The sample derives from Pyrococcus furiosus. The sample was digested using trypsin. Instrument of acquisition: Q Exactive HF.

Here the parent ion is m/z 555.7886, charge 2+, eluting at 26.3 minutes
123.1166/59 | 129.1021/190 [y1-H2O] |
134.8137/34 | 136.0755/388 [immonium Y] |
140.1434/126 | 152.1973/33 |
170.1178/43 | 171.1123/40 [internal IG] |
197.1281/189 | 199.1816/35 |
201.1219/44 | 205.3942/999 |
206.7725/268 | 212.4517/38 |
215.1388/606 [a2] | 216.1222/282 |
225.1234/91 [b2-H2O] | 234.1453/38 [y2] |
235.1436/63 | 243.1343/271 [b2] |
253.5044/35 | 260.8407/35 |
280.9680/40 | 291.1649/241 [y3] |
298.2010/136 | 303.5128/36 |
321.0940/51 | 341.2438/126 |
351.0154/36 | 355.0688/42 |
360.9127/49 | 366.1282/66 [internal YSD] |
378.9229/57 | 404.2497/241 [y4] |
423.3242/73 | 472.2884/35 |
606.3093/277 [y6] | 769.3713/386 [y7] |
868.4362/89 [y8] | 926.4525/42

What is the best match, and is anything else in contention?
ELVYSDIGSK
ID confidence: 0.99
Could also be: none

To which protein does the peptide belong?
Large ribosomal subunit protein eL20 (rpl18a, Q8U3S9), residues 35 to 44.

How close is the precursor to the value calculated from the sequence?
The calculated m/z is 555.7875, so the error is +2.0 ppm.

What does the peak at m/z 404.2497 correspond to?
That peak, m/z 404.2497, is y4: the last 4 residues (IGSK), charge 1+.

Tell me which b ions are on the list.
b2.